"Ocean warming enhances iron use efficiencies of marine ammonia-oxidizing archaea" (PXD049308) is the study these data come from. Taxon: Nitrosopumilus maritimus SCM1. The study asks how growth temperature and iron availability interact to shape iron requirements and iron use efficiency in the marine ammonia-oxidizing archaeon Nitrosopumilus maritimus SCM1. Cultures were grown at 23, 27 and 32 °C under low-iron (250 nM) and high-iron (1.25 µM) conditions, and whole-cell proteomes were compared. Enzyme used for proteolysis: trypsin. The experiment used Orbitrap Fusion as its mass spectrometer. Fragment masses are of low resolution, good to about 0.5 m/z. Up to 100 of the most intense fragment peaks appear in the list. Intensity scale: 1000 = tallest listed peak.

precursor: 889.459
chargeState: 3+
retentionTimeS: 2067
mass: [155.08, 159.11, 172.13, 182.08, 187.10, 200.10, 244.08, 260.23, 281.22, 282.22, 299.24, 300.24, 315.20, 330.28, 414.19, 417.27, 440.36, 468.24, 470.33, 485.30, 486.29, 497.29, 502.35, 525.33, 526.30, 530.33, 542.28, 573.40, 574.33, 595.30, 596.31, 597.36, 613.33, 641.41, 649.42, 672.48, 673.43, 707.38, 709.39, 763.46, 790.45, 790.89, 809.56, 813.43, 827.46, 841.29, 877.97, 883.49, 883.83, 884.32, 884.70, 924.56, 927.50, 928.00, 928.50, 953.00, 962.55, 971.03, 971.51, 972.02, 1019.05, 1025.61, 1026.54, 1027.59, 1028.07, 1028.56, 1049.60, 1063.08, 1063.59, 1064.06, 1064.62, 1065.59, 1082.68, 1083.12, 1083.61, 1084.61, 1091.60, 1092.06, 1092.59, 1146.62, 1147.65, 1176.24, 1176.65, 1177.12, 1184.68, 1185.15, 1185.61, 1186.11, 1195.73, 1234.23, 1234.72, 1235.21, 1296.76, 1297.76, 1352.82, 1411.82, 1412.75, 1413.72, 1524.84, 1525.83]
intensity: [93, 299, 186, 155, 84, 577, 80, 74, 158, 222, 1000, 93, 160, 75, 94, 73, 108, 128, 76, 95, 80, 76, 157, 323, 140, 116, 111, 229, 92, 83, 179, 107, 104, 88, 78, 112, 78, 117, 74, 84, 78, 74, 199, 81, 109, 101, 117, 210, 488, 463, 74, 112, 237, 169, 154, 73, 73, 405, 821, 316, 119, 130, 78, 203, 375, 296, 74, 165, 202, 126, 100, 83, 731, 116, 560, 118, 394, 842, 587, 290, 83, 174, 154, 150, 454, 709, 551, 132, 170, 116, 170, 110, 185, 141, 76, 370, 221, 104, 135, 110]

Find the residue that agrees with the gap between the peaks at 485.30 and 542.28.
The difference is 56.98, which corresponds to glycine (G), residue mass 57.02.

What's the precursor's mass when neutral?
A neutral mass of 2665.355 Da follows from (m/z − 1.00728) × 3.

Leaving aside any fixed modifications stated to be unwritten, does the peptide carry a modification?
Modifications to report: none.

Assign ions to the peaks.
159.11 W immonium | 172.13 a2 | 182.08 b2-H2O | 200.10 b2 | 260.23 y2 | 281.22 b3-H2O | 282.22 b3-NH3 | 299.24 b3 | 468.24 b4-NH3 | 485.30 b4 | 502.35 y4 | 525.33 b5-NH3 | 526.30 b5-NH3+i | 542.28 b5 | 573.40 y5 | 574.33 y5+i | 595.30 b6-H2O | 596.31 b6-NH3 | 613.33 b6 | 672.48 y6 | 790.45 y22^3 | 809.56 y7 | 813.43 b8 | 884.32 y16^2 | 924.56 y8 | 927.50 y17^2 | 971.03 y18^2 | 1025.61 y9 | 1026.54 y9+i | 1027.59 y19^2 | 1063.08 y20^2 | 1082.68 y10 | 1092.06 y21^2 | 1184.68 y22^2 | 1195.73 y11 | 1234.23 y23^2 | 1296.76 y12 | 1297.76 y12+i | 1352.82 b13-H2O | 1411.82 y13 | 1412.75 y13+i | 1524.84 y14 | 1525.83 y14+i

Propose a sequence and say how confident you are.
QAVWGALSSNQIDTIGTDHVANQLK [0.99]

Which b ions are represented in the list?
b2, b3, b4, b5, b6 and b8.

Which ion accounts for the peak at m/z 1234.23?
The identity of the m/z 1234.23 peak is y23^2: the last 23 residues (VWGALSSNQIDTIGTDHVANQLK), charge 2+.

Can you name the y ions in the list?
y2, y4, y5, y6, y7, y8, y9, y10, y11, y12, y13, y14, y16, y17, y18, y19, y20, y21, y22 and y23.

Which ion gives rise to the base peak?
The peak at m/z 299.24 is b3: the first 3 residues (QAV), charge 1+.